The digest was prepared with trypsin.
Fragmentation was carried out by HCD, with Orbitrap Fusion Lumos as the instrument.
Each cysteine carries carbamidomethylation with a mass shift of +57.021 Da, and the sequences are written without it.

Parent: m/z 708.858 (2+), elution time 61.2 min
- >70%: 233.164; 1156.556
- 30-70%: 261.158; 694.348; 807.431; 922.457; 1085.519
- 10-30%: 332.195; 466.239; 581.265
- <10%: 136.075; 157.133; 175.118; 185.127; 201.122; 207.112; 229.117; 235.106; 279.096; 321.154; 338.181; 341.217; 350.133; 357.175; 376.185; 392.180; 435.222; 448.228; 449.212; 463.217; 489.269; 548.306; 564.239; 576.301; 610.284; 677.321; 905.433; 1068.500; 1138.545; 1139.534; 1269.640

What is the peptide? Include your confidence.
FLAYDILDQYR, 99%

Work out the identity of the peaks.
175.12 y1 +R, 338.18 y2 +Y, 466.24 y3 +Q, 581.27 y4 +D, 694.35 y5 +L, 807.43 y6 +I, 922.46 y7 +D, 1085.52 y8 +Y, 1156.56 y9 +A, 1269.64 y10 +L, 261.16 b2 +FL, 332.20 b3 +A, 610.28 b5 +YD, 321.15 y2-NH3, 448.23 y3-H2O, 449.21 y3-NH3, 564.24 y4-NH3, 677.32 y5-NH3, 905.43 y7-NH3, 1068.50 y8-NH3, 1138.55 y9-H2O, 1139.53 y9-NH3, 233.16 a2, 157.13 internal-LA-CO, 185.13 internal-LA, 201.12 internal-DI-CO, 207.11 internal-AY-CO, 229.12 internal-DI, 235.11 internal-AY, 279.10 internal-YD, 350.13 internal-AYD, 357.18 internal-LDQ, 392.18 internal-YDI, 463.22 internal-LAYD, 136.08 immonium Y

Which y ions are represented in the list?
y1, y2, y3, y4, y5, y6, y7, y8, y9 and y10.

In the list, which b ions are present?
b2, b3 and b5.

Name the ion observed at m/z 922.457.
That's y7 at m/z 922.457, in other words the last 7 residues (DILDQYR), charge 1+.

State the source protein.
Glutathione S-transferase Mu 3 (Gstm3, P19639), residues 158 to 168; number of other genes with the same peptide: 1.